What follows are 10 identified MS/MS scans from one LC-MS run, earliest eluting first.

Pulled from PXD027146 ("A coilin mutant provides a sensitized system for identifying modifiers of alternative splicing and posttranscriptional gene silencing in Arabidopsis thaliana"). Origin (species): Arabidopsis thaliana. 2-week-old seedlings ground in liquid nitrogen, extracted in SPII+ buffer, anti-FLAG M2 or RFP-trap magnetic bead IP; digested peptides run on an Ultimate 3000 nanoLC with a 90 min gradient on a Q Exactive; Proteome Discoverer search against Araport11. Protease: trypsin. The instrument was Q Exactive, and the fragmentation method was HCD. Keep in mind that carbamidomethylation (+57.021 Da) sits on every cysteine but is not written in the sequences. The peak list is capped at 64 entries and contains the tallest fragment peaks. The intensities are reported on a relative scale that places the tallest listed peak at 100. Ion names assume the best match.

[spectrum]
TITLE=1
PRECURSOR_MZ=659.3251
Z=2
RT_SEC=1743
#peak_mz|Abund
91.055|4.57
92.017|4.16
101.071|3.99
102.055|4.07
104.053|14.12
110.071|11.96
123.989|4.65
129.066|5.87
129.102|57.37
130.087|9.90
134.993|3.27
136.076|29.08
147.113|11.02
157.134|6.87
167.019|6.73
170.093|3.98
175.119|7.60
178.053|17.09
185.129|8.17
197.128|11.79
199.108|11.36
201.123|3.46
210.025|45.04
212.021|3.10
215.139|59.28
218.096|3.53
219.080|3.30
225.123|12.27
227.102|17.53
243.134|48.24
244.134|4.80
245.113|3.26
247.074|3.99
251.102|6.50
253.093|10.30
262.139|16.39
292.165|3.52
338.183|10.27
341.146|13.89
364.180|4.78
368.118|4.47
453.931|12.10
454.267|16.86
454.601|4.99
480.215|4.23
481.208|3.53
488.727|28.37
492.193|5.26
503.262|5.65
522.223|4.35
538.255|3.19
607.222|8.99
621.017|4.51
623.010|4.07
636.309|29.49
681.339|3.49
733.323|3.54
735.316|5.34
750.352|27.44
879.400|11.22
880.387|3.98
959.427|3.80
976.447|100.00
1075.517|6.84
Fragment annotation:
ion	m/z
y_8	976.447
a_2	215.139
b_2	243.134
y_5	636.309
immonium Y	136.076
y_8++	488.727
y_6	750.352
PE internal	227.102
PEN internal	341.146
b_2-H2O	225.123
VP internal	197.128
PE-CO internal	199.108
y_7	879.400
y_2	338.183
y_1	175.119
y_9	1075.517
SY internal	251.102
y_8-NH3++	480.215
a_1	102.055
y_8-NH3	959.427
y_6-NH3	733.323
Best candidate: EIVPENPNSYR (confidence 99%)
Molecular formula: C57H88N16O20 | Calculated mass: 1316.6361 Da | Mass error: -0.3 ppm | Order not fixed by the main ion series: E1-I2, P7-S9

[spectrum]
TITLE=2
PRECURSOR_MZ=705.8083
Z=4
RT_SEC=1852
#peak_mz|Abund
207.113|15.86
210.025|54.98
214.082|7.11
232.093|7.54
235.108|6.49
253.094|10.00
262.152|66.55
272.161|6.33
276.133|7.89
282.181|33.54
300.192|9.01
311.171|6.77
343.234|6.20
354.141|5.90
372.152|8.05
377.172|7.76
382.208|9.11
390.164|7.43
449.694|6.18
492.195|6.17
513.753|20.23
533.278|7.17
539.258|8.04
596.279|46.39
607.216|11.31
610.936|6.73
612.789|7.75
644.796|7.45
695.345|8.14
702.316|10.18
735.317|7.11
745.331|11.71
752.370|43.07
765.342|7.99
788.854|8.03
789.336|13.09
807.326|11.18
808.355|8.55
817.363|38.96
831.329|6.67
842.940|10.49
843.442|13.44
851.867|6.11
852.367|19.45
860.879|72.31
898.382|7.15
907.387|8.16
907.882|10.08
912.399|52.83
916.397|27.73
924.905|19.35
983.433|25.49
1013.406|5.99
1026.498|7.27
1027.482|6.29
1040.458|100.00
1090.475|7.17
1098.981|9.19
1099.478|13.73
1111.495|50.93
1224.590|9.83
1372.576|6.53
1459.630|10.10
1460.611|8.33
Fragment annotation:
ion	m/z
y_15++	860.879
y_2	262.152
y_14++	817.363
y_16-NH3++	916.397
y_8++	513.753
y_15-NH3++	852.367
y_16++	924.905
y_20++ M+1	1099.478
y_12++	745.331
b_10-H2O	807.326
y_20++	1098.981
y_14-H2O++	808.355
b_5-H2O	372.152
y_13++	788.854
y_3	377.172
b_3	232.093
y_10++	644.796
b_5	390.164
y_8	1026.498
y_4	533.278
y_20-NH3++	1090.475
b_3-H2O	214.082
y_15-H2O++	851.867
Best candidate: SGSSASFGGSFQSGSSNFDSYKDRDSR (confidence 99%)
Molecular formula: C116H170N36O47 | Calculated mass: 2819.2019 Da | Mass error: +0.8 ppm | Order not fixed by the main ion series: S1-S3, S4-A5, S6-F7, G8-F11, S16-N17, F18-D19, S20-D23, S26-R27
Probably mixed in: VSLAGACGVGGYGSR, 2+, precursor 705.84. Ions: b_3 300.192, y_5 539.258, y_6 596.279, y_7 695.345, y_8 752.370, y_9 912.399, y_10 983.433, y_11 1040.458, y_12 1111.495

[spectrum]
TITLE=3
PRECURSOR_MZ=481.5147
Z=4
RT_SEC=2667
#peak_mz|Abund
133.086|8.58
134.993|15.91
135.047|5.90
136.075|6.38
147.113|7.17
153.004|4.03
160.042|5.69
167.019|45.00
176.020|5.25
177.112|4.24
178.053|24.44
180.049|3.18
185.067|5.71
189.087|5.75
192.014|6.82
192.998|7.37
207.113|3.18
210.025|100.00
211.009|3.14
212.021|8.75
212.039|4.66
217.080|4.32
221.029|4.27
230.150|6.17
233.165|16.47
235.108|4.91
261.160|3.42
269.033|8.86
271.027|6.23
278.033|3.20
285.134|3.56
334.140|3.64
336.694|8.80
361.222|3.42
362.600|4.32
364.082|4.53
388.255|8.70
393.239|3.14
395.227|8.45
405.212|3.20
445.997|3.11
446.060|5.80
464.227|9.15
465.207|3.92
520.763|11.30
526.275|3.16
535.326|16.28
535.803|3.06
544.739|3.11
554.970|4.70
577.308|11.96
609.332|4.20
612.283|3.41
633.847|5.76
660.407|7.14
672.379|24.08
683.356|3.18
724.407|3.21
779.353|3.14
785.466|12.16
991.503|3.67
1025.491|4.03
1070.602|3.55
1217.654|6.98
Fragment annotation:
ion	m/z
y_6	672.379
a_2	233.165
y_5	535.326
y_7	785.466
y_6++	336.694
y_4	388.255
y_1	147.113
y_11	1217.654
y_15+++	554.970
y_11++	609.332
FDA internal	334.140
y_10	1070.602
b_2	261.160
y_7++	393.239
y_10++	535.803
Best candidate: IFSETKFDAVIHFAGLK (confidence 99%)
Molecular formula: C92H139N21O24 | Calculated mass: 1922.0302 Da | Mass error: -0.3 ppm | Order not fixed by the main ion series: I1-F2, S3-K6, D8-V10, A14-L16

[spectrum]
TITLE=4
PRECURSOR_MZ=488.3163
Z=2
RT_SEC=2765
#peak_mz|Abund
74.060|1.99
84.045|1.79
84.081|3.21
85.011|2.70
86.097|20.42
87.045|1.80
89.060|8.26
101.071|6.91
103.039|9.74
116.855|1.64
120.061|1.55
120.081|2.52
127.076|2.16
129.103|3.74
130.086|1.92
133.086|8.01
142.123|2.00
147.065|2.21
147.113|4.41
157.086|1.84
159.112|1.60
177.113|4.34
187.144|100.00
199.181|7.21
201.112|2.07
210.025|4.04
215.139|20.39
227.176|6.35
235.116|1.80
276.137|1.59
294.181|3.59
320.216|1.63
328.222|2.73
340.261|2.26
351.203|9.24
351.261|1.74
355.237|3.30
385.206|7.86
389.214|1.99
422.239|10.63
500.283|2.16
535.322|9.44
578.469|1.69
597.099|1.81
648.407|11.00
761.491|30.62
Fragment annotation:
ion	m/z
a_2	187.144
y_7	761.491
immonium L/I	86.097
b_2	215.139
y_6	648.407
y_4	422.239
y_5	535.322
y_3	351.203
IL-CO internal	199.181
IL internal	227.176
y_1	147.113
y_1-H2O	129.103
y_2	294.181
immonium K-NH3	84.081
b_3	328.222
immonium F	120.081
ILL internal	340.261
a_1	74.060
y_1-NH3	130.086
Best candidate: TILLLAGFK (confidence 99%)
Molecular formula: C48H82N10O11 | Calculated mass: 974.6165 Da | Mass error: +1.6 ppm | Order not fixed by the main ion series: T1-I2

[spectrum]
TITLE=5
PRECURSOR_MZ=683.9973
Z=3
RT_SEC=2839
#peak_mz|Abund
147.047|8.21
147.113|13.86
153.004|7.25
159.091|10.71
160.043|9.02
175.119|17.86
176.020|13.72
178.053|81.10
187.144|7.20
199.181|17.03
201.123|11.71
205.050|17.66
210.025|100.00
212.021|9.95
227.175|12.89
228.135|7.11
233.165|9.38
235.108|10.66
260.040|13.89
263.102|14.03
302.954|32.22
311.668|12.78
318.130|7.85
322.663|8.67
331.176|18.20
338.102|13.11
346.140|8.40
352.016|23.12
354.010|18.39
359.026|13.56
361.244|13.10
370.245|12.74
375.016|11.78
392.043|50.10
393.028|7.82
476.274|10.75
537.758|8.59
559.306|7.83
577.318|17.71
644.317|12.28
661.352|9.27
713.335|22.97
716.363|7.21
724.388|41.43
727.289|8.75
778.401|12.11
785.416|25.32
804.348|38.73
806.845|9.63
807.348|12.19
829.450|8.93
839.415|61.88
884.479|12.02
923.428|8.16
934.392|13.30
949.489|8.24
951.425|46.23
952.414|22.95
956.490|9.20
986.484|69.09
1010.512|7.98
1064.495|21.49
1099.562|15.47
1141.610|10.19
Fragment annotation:
ion	m/z
y_8	986.484
y_7	839.415
b_7	951.425
y_6	724.388
b_6	804.348
b_8	1064.495
y_5	577.318
y_9	1099.562
y_1	147.113
b_7-NH3	934.392
y_3	361.244
b_3	370.245
b_5	644.317
y_4	476.274
b_5++	322.663
a_7	923.428
TDT internal	318.130
y_5-H2O	559.306
Best candidate: KLQNCCFLFDFTDTIK (confidence 99%)
Molecular formula: C92H140N22O27S2 | Calculated mass: 2048.9700 Da | Mass error: +0.0 ppm | Source protein: Serine/threonine protein phosphatase 2A 57 kDa regulatory subunit B' beta isoform (B'BETA, O04376) | Location: 90-105 | Order not fixed by the main ion series: K1-Q3, N4-C5, T14-I15

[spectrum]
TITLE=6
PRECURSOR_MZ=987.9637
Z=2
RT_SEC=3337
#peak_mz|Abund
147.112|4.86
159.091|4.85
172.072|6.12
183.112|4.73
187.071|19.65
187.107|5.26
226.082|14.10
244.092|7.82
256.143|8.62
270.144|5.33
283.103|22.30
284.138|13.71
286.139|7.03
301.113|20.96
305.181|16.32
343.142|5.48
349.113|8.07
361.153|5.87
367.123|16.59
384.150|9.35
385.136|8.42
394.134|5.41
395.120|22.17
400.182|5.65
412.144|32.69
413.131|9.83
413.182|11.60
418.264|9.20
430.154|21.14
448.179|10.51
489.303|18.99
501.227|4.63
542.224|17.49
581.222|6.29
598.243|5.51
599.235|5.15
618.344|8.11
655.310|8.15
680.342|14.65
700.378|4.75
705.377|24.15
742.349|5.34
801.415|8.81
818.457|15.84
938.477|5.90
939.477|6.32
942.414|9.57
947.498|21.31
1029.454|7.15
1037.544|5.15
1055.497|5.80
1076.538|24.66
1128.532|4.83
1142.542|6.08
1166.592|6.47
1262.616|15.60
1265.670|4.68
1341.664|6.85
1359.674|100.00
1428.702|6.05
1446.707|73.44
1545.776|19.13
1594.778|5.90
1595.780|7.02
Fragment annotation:
ion	m/z
y_12	1359.674
y_13	1446.707
b_4-H2O	412.144
y_10	1076.538
y_7	705.377
b_3-H2O	283.103
y_9	947.498
b_4	430.154
b_3	301.113
GE internal	187.071
y_14	1545.776
y_5	489.303
PWEE internal	542.224
y_3	305.181
y_8	818.457
y_11	1262.616
y_12++	680.342
b_2-H2O	226.082
PW internal	284.138
PWE internal	413.182
b_4-NH3	413.131
y_4	418.264
PW-CO internal	256.143
PWEEL internal	655.310
y_6	618.344
b_2	244.092
GEV internal	286.139
y_12-H2O	1341.664
NG internal	172.072
y_13-H2O	1428.702
NGEV internal	400.182
b_6-H2O	598.243
VS internal	187.107
b_6-NH3	599.235
y_1	147.112
immonium W	159.091
Best candidate: ENGEVSPWEELSEALSAK (confidence 99%)
Molecular formula: C85H131N21O33 | Calculated mass: 1973.9218 Da | Mass error: -4.5 ppm | Source protein: Coilin (COIL, Q8RWK8) | Location: 546-563 | Order not fixed by the main ion series: E1-N2, S16-A17
Probably mixed in: VTCVVVDISKDDPEVQFSWFVDDVEVHTAQTQPR, 4+, precursor 987.23. Ions: b_3 361.153, y_7 801.415, y_8 938.477, y_9 1037.544, y_10 1166.592, y_14 1594.778

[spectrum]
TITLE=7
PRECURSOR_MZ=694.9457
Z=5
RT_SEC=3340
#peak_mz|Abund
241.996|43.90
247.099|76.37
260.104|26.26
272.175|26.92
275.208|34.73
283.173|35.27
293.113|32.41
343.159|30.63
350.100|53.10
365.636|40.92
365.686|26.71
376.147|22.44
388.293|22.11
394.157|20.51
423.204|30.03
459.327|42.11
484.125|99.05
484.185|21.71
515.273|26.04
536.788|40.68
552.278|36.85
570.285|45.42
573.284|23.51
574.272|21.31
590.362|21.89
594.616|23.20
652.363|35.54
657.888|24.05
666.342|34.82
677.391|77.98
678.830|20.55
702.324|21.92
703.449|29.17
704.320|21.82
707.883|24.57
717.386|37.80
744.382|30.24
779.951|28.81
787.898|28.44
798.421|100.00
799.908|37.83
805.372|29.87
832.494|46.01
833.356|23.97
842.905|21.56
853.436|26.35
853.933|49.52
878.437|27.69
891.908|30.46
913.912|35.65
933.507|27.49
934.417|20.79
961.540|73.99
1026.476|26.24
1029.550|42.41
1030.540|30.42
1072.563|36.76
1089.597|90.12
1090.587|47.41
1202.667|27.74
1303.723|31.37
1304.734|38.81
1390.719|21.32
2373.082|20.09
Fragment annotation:
ion	m/z
y_13++	798.421
y_9	1089.597
y_8	961.540
y_14-NH3++	853.933
y_7	832.494
b_5	570.285
y_4	459.327
y_9-NH3++	536.788
y_11 M+1	1304.734
b_5-H2O	552.278
y_9-NH3	1072.563
y_11++	652.363
b_6-NH3	666.342
y_2	275.208
YE internal	293.113
y_11	1303.723
LDN internal	343.159
b_13++	744.382
y_6	703.449
y_10	1202.667
y_14-H2O++	853.436
MQ internal	260.104
b_9-H2O	1026.476
y_12-H2O++	707.883
YET-H2O internal	376.147
y_3	388.293
y_5	590.362
b_12-H2O++	678.830
YET internal	394.157
Best candidate: QVLDNLTMEKSDLEMQYETLQEELMALKK (confidence 90%)
Molecular formula: C149H248N36O52S3 | Calculated mass: 3469.7030 Da | Mass error: -3.1 ppm | Source protein: Keratin, type I cytoskeletal 9 (KRT9, P35527) | Location: 262-290 | Order not fixed by the main ion series: Q1-N5, L6-L13, E14-Q16, Y17-E18

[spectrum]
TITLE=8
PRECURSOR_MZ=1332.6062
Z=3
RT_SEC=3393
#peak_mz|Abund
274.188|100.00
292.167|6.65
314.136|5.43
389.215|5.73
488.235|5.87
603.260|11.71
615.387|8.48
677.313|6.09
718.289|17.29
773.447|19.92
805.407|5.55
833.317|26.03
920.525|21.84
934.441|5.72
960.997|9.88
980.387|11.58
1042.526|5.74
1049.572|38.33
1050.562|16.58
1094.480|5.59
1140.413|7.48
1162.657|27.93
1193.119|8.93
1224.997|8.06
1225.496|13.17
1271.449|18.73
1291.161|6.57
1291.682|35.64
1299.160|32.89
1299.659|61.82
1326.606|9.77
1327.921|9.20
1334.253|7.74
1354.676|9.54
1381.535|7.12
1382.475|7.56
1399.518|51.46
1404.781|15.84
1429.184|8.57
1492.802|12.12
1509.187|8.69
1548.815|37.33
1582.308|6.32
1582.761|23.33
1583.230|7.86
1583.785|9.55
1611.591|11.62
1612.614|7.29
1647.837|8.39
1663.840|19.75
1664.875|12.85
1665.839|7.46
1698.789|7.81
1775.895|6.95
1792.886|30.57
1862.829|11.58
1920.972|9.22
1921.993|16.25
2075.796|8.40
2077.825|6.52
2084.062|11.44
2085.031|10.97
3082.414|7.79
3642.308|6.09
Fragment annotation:
ion	m/z
y_2	274.188
y_23++ M+1	1299.659
b_11	1399.518
y_9	1049.572
y_14	1548.815
y_11	1291.682
y_23++	1299.160
y_16	1792.886
y_10	1162.657
b_7	833.317
y_8	920.525
y_7	773.447
y_15	1663.840
b_10	1271.449
b_6	718.289
y_12	1404.781
b_5	603.260
b_13	1611.591
b_8	980.387
y_18	2084.062
y_17++	960.997
precursor-H2O+++	1326.606
y_24-NH3++	1354.676
y_17	1920.972
y_21++	1193.119
y_5	615.387
b_17	2075.796
b_11-NH3	1382.475
b_9	1140.413
y_16-NH3	1775.895
YK internal	292.167
PDTSLY internal	677.313
b_4	488.235
y_18++	1042.526
y_3	389.215
PDT internal	314.136
Best candidate: KTEEDDDFCMQPDTSLYKEDGSLEIEFSALLDVR (confidence 99%)
Molecular formula: C171H263N41O65S2 | Calculated mass: 3994.7976 Da | Mass error: -0.2 ppm | Source protein: Coilin (COIL, Q8RWK8) | Location: 472-505 | Order not fixed by the main ion series: K1-E4, P12-D13, T14-L16, G21-S22, S28-A29, V33-R34

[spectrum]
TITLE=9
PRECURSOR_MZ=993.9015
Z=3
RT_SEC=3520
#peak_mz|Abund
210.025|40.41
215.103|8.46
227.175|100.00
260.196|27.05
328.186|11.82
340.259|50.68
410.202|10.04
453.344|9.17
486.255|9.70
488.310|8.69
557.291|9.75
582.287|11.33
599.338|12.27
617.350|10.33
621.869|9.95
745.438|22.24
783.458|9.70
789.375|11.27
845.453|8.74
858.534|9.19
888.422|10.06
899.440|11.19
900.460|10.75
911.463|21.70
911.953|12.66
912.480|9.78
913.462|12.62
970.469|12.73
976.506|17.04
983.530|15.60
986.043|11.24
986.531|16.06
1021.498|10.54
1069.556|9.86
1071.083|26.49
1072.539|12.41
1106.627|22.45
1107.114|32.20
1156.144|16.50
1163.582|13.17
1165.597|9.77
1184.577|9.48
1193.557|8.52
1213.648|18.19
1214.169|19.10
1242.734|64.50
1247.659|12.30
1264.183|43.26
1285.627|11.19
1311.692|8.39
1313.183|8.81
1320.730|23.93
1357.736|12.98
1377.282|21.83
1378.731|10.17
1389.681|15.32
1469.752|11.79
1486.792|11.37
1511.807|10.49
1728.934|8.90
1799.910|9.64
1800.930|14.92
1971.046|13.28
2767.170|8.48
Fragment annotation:
ion	m/z
b_2	227.175
y_11	1242.734
b_3	340.259
y_23++	1264.183
y_2	260.196
y_19++	1071.083
y_24++	1320.730
y_20++	1106.627
y_6	745.438
y_25++	1377.282
y_22++	1213.648
y_21++	1156.144
y_17	1971.046
y_12	1357.736
y_5-H2O	599.338
y_13-NH3	1469.752
y_13	1486.792
y_17++	986.043
y_5	617.350
y_11++	621.869
KEID internal	486.255
y_7	858.534
b_4	453.344
y_15	1728.934
y_4	488.310
DV internal	215.103
y_24-H2O++	1311.692
Best candidate: LILLTDVAGILENKEDPSSLIKEIDIK (confidence 99%)
Molecular formula: C134H231N31O44 | Calculated mass: 2978.6791 Da | Mass error: +1.2 ppm | Order not fixed by the main ion series: G9-I10, L11-E12, N13-K14, P17-L20, I24-D25, I26-K27

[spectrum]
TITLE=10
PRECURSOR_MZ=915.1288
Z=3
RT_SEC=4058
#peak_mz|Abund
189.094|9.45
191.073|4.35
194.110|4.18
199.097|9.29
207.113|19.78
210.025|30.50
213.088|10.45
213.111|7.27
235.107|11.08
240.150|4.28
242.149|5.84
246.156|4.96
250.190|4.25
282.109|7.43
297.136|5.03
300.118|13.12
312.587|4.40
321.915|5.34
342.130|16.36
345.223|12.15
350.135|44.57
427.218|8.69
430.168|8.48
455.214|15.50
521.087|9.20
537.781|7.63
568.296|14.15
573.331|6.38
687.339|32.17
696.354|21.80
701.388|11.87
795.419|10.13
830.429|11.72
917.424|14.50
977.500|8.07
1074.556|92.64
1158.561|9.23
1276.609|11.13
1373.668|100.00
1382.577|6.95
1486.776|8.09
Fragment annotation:
ion	m/z
y_12	1373.668
y_9	1074.556
b_3	350.135
y_12++	687.339
PDELLQ internal	696.354
a_2	207.113
PDE internal	342.130
LPDE internal	455.214
b_8	917.424
PDELL internal	568.296
PSD internal	300.118
y_3	345.223
y_6	701.388
y_7	830.429
y_11	1276.609
b_2	235.107
PD internal	213.088
b_10	1158.561
y_8	977.500
y_9++	537.781
PSD-H2O internal	282.109
y_5	573.331
LQ internal	242.149
y_2	246.156
Best candidate: SFDLPDELLQVLPSDPFEQLDVAR (confidence 99%)
Molecular formula: C124H191N29O41 | Calculated mass: 2742.3752 Da | Mass error: -3.9 ppm | Order not fixed by the main ion series: S1-F2, L4-L8, L9-Q10, V11-L12, S14-D15, L20-D21, A23-R24